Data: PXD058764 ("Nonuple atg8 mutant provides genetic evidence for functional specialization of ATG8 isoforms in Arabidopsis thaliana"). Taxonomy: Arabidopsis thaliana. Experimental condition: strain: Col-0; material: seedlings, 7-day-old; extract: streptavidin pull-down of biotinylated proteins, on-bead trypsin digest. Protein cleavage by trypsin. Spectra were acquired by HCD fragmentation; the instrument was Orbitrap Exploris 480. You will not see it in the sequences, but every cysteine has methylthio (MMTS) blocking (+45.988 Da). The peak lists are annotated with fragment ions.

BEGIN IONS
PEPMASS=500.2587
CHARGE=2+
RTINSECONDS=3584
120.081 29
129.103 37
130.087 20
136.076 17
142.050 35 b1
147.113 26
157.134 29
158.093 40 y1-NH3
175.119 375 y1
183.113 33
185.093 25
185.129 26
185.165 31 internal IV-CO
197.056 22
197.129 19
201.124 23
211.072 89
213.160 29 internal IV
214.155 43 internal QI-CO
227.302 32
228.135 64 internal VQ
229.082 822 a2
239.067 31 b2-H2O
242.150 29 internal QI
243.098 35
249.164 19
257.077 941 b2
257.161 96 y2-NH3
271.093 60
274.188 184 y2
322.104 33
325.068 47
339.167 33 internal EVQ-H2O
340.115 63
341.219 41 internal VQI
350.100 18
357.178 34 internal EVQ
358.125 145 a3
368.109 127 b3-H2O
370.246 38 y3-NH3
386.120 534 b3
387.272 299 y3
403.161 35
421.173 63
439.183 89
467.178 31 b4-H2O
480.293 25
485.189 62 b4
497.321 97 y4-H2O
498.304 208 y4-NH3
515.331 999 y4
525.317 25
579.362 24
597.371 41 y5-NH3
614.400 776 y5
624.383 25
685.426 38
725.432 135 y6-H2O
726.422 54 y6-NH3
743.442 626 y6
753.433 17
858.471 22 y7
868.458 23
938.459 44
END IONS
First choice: (+26)-DDEVQIVR
Confidence in the match: 85%
Not ruled out: another sequence or form (prob. 15%)
Modified residues: an acetaldehyde adduct on the N-terminus
Protein: Large ribosomal subunit protein uL24z (RPL26A, P51414)
Residues: 52-59
Species: Arabidopsis thaliana
Observed mass: 998.503 Da
Order not fixed by the main ion series: none